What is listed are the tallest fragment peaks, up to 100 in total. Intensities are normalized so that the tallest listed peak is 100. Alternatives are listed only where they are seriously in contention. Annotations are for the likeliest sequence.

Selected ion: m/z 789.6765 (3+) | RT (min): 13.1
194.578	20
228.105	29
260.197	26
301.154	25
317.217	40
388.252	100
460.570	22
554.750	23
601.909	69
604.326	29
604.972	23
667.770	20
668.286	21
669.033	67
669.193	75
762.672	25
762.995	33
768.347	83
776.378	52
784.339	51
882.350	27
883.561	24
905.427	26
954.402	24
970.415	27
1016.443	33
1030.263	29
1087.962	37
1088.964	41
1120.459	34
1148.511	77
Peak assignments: 260.197 = y2 | 317.217 = y3 | 388.252 = y4 | 604.326 = y6 | 776.378 = y8 | 905.427 = y9 | 1148.511 = y11 | 301.154 = b2 | 954.402 = b8 | 667.770 = b11++ | 882.350 = b15++ | 1016.443 = y10-NH3 | 768.347 = precursor-CH4SO+++
Ranking:
  [+57.0215]-KDQGGYTM[+15.9949]HQDQEGDTDAGLK: uncertain
  K[+57.0215]DQGGYTM[+15.9949]HQDQEGDTDAGLK: outside chance
  KD[+57.0215]QGGYTM[+15.9949]HQDQEGDTDAGLK: outside chance

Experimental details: Sample source (organism): Homo sapiens. Experimental condition: treatment: GSK3 beta kinase. Protein cleavage by trypsin. The measurements used Orbitrap Exploris 480 as the mass spectrometer and HCD for fragmentation.